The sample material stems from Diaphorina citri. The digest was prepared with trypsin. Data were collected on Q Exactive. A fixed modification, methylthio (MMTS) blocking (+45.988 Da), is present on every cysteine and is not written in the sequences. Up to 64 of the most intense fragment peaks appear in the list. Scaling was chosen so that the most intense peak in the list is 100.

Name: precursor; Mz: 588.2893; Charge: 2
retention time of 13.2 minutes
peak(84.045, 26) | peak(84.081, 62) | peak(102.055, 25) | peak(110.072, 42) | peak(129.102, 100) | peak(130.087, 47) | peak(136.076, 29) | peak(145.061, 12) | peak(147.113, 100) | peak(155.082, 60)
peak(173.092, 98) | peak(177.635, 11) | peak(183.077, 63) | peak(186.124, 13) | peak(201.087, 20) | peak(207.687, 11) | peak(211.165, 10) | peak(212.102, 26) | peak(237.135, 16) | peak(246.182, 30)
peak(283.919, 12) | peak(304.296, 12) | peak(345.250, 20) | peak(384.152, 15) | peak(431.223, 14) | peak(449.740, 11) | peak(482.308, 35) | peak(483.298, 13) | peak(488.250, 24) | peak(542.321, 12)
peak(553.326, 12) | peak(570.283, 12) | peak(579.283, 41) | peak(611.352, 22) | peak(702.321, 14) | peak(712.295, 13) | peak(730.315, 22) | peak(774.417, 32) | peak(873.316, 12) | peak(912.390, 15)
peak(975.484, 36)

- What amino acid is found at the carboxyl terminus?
  Lysine, K.

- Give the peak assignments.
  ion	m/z
y1	147.113
y2	246.182
y3	345.250
y4	482.308
y5	611.352
y6	774.417
y7(2+)	431.223
y9	975.484
y9(2+)	488.250
b2	201.087
y1-H2O	129.102
y1-NH3	130.087
b2-H2O	183.077
b5-H2O	384.152
b9-H2O	912.390
a1	102.055
a2	173.092
precursor-H2O(2+)	579.283
GS internal	145.061
HV internal	237.135
imm. E-H2O	84.045
imm. K-NH3	84.081
imm. H	110.072
imm. Y	136.076

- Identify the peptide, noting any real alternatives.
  {"EAGGSYEHVVK": "very high, 99%"}

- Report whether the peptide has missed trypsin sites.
  None were missed.